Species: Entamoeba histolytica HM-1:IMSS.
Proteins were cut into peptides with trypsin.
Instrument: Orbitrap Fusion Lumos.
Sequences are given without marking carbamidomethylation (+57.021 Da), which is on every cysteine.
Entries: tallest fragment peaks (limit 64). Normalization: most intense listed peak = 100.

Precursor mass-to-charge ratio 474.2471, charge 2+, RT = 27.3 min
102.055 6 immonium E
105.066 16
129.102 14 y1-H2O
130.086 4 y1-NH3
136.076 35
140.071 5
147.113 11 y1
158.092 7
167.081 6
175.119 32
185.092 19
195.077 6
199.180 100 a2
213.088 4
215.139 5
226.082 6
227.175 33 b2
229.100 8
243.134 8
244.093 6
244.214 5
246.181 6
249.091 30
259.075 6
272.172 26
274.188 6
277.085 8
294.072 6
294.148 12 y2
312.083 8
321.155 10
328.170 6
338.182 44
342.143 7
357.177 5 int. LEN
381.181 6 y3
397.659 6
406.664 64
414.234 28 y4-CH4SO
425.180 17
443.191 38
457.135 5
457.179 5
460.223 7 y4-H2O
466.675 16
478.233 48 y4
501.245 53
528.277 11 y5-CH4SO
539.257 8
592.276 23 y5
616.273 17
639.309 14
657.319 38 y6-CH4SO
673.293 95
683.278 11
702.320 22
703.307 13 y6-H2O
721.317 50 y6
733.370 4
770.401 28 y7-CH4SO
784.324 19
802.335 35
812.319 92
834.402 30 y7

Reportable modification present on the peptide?
Yes - oxidation on M7.

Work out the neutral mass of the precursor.
946.480 Da, i.e. (m/z − 1.00728) × 2.

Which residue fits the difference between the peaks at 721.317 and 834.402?
The gap comes to 113.085. The residue that fits is leucine or isoleucine (L/I), residue mass 113.084.

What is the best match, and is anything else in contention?
ILENPSM[+15.9949]K
Reliability: 0.99
Probable second peptide in the scan: M[+15.9949]EGDYYR, charge 2, m/z 475.19; its peaks: y1 175.119, b2 277.085, y2 338.182, y3 501.245, y4 616.273, y5 673.293, y6 802.335